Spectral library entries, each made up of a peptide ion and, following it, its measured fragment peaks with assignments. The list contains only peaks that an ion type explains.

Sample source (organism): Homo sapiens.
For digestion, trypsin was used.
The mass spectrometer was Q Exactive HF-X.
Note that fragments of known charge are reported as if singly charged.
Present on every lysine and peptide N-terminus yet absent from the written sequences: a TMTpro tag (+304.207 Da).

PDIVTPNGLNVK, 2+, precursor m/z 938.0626
305.214; 60 whole tag
451.320; 100 y1
517.295; 92 b2
550.389; 20 y2
602.384; 11 a3
630.379; 56 b3
664.432; 19 y3
701.453; 8 a4
729.448; 60 b4
812.485; 11 b5-H2O
830.495; 36 b5
834.537; 10 y5
1045.633; 60 y7
1098.612; 8 b8
1146.682; 26 y8
1875.117; 27 precursor
P(correct): 99%

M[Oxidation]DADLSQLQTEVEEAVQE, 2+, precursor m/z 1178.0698
143.118; 7 AV-CO internal
171.113; 7 AV internal
201.087; 6 EA internal
201.123; 8 LS internal
212.103; 14 QT-H2O internal
213.087; 10 TE-H2O internal
216.098; 12 SQ internal
228.134; 20 VQ internal
229.118; 17 DL internal
230.114; 8 QT internal
231.098; 16 TE internal
242.150; 10 QL internal
258.109; 60 y2-H2O
259.093; 54 y2-NH3
276.119; 26 y2
305.214; 10 whole tag
312.119; 10 EEA-H2O internal
330.129; 17 EEA internal
330.166; 8 TEV internal
358.159; 17 y3-NH3
429.198; 11 y4-NH3
452.249; 10 b1
503.279; 8 b2-CH4SO
567.278; 12 b2
638.315; 16 b3
689.344; 18 b4-CH4SO
753.341; 75 b4
802.427; 18 b5-CH4SO
866.426; 91 b5
889.461; 12 b6-CH4SO
935.446; 31 b6-H2O
953.458; 55 b6
1017.519; 24 b7-CH4SO
1053.520; 7 a7
1063.506; 43 b7-H2O
1081.516; 81 b7
1130.603; 21 b8-CH4SO
1194.601; 100 b8
1258.661; 17 b9-CH4SO
1322.660; 26 b9
1405.694; 41 b10-H2O
1423.706; 30 b10
1488.752; 6 b11-CH4SO
1534.738; 14 b11-H2O
1552.752; 8 b11
P(correct): 90%

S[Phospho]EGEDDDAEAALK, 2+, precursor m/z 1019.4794
305.214; 46 whole tag
451.320; 100 y1
503.279; 14 b2-H3PO4
560.301; 6 b3-H3PO4
564.406; 40 y2
635.443; 30 y3
689.344; 14 b4-H3PO4
706.479; 32 y4
804.371; 23 b5-H3PO4
835.524; 8 y5
906.560; 32 y6
919.397; 24 b6-H3PO4
1021.586; 13 y7
1034.426; 33 b7-H3PO4
1105.462; 16 b8-H3PO4
1136.614; 17 y8
1234.506; 31 b9-H3PO4
1251.641; 8 y9
1305.543; 29 b10-H3PO4
1376.578; 31 b11-H3PO4
1437.706; 7 y11
1489.660; 14 b12-H3PO4
P(correct): 99%